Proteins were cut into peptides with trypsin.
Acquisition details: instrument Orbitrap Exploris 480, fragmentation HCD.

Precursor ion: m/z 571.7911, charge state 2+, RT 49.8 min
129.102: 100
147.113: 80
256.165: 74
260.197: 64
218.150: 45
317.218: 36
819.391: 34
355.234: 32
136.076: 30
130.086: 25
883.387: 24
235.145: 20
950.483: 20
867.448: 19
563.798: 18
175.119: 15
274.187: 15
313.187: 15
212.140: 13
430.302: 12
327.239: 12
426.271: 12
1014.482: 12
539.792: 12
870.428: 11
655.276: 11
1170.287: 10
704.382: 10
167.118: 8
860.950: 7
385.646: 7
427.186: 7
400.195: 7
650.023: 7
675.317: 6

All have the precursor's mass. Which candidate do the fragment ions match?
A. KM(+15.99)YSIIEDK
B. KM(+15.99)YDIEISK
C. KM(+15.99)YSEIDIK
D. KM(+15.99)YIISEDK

Choose C, KM(+15.99)YSEIDIK.

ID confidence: 99%
Annotation: 129.102 [y1-H2O] | 147.113 [y1] | 260.197 [y2] | 819.391 [b7-CH4SO] | 136.076 [Y immonium] | 130.086 [y1-NH3] | 883.387 [b7] | 950.483 [y8-CH4SO] | 867.448 [y7] | 212.140 [b2-CH4SO] | 1014.482 [y8] | 539.792 [precursor-CH4SO 2+] | 655.276 [b5] | 704.382 [y6]